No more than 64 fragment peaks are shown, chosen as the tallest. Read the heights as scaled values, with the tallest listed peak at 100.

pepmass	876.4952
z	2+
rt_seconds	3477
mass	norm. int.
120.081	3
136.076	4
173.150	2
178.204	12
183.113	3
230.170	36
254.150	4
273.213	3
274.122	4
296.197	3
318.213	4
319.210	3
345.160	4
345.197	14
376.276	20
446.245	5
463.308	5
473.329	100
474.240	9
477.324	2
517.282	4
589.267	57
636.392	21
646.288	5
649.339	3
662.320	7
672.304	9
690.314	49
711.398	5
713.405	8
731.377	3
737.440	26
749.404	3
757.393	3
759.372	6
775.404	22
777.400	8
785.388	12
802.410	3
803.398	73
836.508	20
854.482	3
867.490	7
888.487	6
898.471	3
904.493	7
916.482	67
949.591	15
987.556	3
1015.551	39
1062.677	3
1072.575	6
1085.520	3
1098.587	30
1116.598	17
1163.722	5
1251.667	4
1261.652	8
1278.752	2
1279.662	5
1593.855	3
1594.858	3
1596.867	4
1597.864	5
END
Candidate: (tmt)-DEDTIIVTYPK(tmt) (prob. 0.99)
PTMs: a TMT 6/10/11-plex tag on the N-terminus and a TMT 6/10/11-plex tag on K11
Formula: C74[13C]8H132N14[15N]2O25
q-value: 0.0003
Protein match: Sulfotransferase 2A8 (Sult2a8, Q8BGL3)
Protein positions: 34-44
Taxon: Mus musculus
Observed mass: 1750.976 Da
Order not shown by the fragments: none
Fragment assignments: immonium Y = 136.076; tag ion = 230.170; b1 = 345.197; y1 = 376.276; a2 = 446.245; y2 = 473.329; b2 = 474.240; b3 = 589.267; y3 = 636.392; a4 = 662.320; b4-H2O = 672.304; b4 = 690.314; y4 = 737.440; a5 = 775.404; b5-H2O = 785.388; b5 = 803.398; y5 = 836.508; precursor-H2O^2 = 867.490; a6 = 888.487; b6-H2O = 898.471; b6 = 916.482; y6 = 949.591; a7 = 987.556; b7 = 1015.551; y7 = 1062.677; b8-H2O = 1098.587; b8 = 1116.598; y8 = 1163.722; a9 = 1251.667; b9-H2O = 1261.652; y9 = 1278.752; b9 = 1279.662

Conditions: Organism: Mus musculus. Sample details: run type: fraction series; material: liver; genotype: Hlcs floxed; time: 24 h fasted; tmt mix: eGFP-injected control and iCre-injected Hlcs liver knockout; fraction: 15. Proteolytic enzyme: trypsin. Instrument = Orbitrap Fusion Lumos; fragmentation = HCD.